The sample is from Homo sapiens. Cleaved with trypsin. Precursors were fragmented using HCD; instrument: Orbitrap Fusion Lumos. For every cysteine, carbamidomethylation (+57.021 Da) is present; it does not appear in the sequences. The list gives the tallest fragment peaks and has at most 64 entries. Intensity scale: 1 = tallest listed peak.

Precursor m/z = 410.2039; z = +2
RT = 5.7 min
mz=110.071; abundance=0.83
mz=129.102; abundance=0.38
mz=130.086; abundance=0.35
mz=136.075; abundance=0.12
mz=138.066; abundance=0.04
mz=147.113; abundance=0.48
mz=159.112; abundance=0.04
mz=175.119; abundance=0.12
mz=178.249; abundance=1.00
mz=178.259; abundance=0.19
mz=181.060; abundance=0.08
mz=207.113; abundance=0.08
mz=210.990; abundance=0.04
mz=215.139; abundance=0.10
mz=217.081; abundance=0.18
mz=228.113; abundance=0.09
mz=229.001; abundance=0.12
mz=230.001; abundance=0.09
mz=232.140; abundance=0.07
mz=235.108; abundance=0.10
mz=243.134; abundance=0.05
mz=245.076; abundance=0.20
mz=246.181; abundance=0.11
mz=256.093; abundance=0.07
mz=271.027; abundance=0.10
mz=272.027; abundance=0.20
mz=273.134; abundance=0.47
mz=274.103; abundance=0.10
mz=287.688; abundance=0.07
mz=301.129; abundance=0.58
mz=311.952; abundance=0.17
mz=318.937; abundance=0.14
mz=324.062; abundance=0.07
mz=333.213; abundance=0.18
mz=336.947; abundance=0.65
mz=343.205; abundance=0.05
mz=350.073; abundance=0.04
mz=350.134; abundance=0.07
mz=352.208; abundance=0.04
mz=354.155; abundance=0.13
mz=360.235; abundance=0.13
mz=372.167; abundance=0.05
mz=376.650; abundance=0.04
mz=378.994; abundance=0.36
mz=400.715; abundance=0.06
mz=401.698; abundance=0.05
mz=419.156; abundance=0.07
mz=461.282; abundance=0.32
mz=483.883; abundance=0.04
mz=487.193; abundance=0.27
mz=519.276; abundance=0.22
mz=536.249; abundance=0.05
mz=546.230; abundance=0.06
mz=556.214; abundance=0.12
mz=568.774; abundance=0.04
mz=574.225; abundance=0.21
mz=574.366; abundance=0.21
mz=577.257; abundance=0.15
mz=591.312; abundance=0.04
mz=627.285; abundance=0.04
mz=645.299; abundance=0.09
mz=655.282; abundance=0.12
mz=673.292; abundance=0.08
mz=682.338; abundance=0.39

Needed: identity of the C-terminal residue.
That is lysine (K).

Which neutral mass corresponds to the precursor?
A neutral mass of 818.393 Da follows from (m/z − 1.00728) × 2.

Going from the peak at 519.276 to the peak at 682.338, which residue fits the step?
That is a gap of 163.062, so it matches tyrosine (Y) (residue mass 163.063).

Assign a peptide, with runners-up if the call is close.
HYADSVK
Assignment confidence: 99%
Competing matches: none in contention

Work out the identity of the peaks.
110.071 is imm. H; 301.129 is b2; 147.113 is y1; 273.134 is a2; 682.338 is y6; 129.102 is y1-H2O; 130.086 is y1-NH3; 487.193 is b4; 519.276 is y5; 574.225 is b5; 333.213 is y3; 354.155 is b3-H2O; 136.075 is imm. Y; 655.282 is b6-H2O; 556.214 is b5-H2O; 246.181 is y2; 235.108 is int YA; 274.103 is int ADS; 645.299 is a6; 673.292 is b6; 207.113 is int YA-CO; 350.134 is int YAD; 256.093 is int ADS-H2O; 546.230 is a5; 372.167 is b3

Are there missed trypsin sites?
Zero.

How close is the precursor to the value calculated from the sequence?
Calculation gives m/z 410.2034, hence an error of +1.2 ppm.

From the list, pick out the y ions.
y1, y2, y3, y5 and y6.